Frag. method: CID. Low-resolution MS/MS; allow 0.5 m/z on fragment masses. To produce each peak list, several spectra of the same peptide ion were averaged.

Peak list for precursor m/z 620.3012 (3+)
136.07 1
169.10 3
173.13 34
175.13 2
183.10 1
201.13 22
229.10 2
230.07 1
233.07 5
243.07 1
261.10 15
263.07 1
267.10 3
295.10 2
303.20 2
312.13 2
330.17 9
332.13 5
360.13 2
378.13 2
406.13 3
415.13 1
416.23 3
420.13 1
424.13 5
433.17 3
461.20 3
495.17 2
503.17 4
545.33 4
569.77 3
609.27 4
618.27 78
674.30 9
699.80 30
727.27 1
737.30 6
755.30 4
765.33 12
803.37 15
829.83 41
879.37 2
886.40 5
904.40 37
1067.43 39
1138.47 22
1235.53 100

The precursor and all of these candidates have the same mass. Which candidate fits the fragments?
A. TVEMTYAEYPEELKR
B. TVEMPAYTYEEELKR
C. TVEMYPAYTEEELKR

(C)

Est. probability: 0.99
Fragment matches:
ion	m/z
y10	1235.53
y10^2	618.27
y13^2	829.83
y8	1067.43
y7	904.40
a2	173.13
y11^2	699.80
y9	1138.47
b2	201.13
y6	803.37
y12^2	765.33
b3	330.17
y5	674.30
y7-H2O	886.40
y10-H2O^2	609.27
y4	545.33
y3	416.23
y9^2	569.77
b4	461.20
a4	433.17
y2	303.20
y1	175.13
immonium Y	136.07